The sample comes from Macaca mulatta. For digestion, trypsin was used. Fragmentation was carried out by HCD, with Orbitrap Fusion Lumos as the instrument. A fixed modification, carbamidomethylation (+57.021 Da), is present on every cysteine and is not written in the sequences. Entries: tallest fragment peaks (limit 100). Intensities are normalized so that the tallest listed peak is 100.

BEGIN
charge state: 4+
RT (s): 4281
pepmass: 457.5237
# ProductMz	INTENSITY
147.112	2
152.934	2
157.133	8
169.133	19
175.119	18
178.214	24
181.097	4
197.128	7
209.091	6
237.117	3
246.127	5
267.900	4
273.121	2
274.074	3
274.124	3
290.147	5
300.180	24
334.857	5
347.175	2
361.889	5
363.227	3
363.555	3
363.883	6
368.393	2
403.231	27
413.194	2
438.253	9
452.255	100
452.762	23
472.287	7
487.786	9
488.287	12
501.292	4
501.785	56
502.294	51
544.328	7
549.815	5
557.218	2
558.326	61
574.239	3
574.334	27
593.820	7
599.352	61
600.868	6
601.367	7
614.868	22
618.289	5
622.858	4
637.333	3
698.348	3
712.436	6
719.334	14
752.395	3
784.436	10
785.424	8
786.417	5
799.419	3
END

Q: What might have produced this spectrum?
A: RPDRLQHVLLPVLDR 0.99

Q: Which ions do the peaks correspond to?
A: int PV-CO (169.133); y1+ (175.119); int PV (197.128); y2-NH3+ (273.121); y2+ (290.147); y5++ (300.180); b8+++ (334.857); y3+ (403.231); b8++ (501.785); b9-NH3++ (549.815); b9++ (558.326); y5+ (599.352); b10++ (614.868); y6+ (712.436)

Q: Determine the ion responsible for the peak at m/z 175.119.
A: m/z 175.119 is labelled y1+, which refers to the last residue (R), charge 1+.

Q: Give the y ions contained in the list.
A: y1, y2, y3, y5 and y6.

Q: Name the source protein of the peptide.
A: Complement factor D (CFD, F6YBP7), residues 169 to 183.

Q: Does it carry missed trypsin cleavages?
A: Missed after R4; count 1.